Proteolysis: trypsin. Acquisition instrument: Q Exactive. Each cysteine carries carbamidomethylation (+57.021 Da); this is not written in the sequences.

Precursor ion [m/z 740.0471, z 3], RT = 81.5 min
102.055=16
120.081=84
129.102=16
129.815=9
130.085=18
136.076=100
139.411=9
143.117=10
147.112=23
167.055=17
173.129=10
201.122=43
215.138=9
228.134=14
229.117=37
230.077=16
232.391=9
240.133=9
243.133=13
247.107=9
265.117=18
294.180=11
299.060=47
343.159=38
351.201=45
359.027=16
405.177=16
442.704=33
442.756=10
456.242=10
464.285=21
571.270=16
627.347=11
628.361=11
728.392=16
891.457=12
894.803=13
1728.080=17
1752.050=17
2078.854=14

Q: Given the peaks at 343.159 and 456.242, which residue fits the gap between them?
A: The step is 113.083; leucine or isoleucine (L/I) has residue mass 113.084 and matches it.

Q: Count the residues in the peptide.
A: 20 residues long.

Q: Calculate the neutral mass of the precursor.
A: M = (m/z − 1.00728) × 3 = 2217.119 Da.

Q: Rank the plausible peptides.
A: IDNIDIVGSIEGTYTYIGFK
Confidence in the match: near certain
Not ruled out: n/a

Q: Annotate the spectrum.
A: 136.08 imm(Y), 120.08 imm(F), 351.20 y3, 201.12 a2, 343.16 b3, 229.12 b2, 147.11 y1, 464.29 y4, 265.12 TY internal, 130.09 y1-NH3, 129.10 y1-H2O, 571.27 b5, 102.06 imm(E), 728.39 y6, 230.08 DN internal, 228.13 NI internal, 243.13 IE internal, 891.46 y7, 294.18 y2, 627.35 y5, 456.24 b4, 215.14 IE-CO internal, 247.11 TY-H2O internal